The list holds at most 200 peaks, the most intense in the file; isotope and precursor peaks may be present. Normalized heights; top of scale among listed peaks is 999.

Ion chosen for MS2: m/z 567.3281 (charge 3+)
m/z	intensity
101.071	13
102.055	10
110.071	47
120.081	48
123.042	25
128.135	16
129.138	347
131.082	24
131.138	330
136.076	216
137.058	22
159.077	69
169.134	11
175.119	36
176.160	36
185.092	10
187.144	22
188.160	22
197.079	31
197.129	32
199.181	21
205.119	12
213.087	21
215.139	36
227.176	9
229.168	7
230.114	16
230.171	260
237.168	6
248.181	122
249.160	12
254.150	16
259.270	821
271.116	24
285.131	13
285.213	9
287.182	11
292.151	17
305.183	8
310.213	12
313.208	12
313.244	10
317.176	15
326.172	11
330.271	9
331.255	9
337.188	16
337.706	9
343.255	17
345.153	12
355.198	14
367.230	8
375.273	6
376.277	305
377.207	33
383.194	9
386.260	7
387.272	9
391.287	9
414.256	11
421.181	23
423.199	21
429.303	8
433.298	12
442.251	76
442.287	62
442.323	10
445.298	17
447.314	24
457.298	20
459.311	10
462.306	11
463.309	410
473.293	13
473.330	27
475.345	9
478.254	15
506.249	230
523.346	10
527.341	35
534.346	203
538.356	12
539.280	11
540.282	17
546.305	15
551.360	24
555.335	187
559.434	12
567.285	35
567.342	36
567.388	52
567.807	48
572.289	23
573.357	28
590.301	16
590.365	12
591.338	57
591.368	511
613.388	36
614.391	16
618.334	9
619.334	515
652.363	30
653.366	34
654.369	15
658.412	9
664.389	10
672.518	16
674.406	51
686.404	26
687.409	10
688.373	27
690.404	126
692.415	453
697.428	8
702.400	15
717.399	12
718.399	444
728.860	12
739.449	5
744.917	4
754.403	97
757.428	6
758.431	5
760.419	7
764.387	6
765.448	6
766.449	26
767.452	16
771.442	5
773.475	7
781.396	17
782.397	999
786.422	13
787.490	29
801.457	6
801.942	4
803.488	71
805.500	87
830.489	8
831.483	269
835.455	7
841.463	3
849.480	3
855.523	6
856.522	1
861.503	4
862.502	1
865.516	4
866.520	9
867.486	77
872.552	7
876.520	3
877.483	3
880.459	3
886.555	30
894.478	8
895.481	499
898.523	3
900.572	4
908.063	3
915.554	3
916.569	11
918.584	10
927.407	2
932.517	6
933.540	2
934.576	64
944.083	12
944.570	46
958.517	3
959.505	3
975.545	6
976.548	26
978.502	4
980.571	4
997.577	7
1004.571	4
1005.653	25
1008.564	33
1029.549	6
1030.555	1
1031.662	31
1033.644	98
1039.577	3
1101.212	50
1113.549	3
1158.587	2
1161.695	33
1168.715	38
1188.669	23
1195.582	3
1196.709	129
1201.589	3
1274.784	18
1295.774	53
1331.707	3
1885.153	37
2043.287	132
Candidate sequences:
* (+229.16)-M(+15.99)ELYIITGASK(+229.16) (confident, 99%)
Formula: C71[13C]8H132N14[15N]2O22S; Error: -0.4 ppm; Matched intensity: 66%; Species: Bacillus subtilis; Neutral mass: 1698.962 Da; Residues whose order the peaks leave open: none
Identified fragments: 782.40 (b4), 619.33 (b3), 591.37 (y4), 895.48 (b5), 692.42 (y5), 718.40 (b4-CH4SO), 463.31 (y2), 129.14 (reporter), 131.14 (reporter), 376.28 (y1), 831.48 (b5-CH4SO), 230.17 (whole tag), 506.25 (b2), 136.08 (imm(Y)), 534.35 (y3), 555.34 (b3-CH4SO), 754.40 (a4), 805.50 (y6), 867.49 (a5), 442.25 (b2-CH4SO), 159.08 (int(TG)), 591.34 (a3), 674.41 (y5-H2O), 944.57 (b6-CH4SO), 215.14 (int(IT)), 377.21 (b1), 1008.56 (b6), 197.13 (int(IT-H2O)), 787.49 (y6-H2O), 573.36 (y4-H2O), 131.08 (int(TG-CO)), 187.14 (int(IT-CO)), 199.18 (int(II-CO)), 445.30 (y2-H2O), 230.11 (int(TGA)), 128.14 (reporter), 478.25 (a2), 287.18 (y4-H2O 2+), 102.06 (imm(E)), 918.58 (y7), 227.18 (int(II)), 337.71 (y5-H2O 2+), 764.39 (b4-H2O), 900.57 (y7-H2O), 980.57 (a6)

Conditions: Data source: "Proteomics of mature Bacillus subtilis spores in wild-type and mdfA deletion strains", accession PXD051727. Sample source (organism): Bacillus subtilis PY79. Conditions of this sample: strain: PY79; material: mature spores; extract: high pH reversed-phase peptide fraction; fraction: 5. Enzyme used for proteolysis: trypsin. The instrument used was Orbitrap Fusion.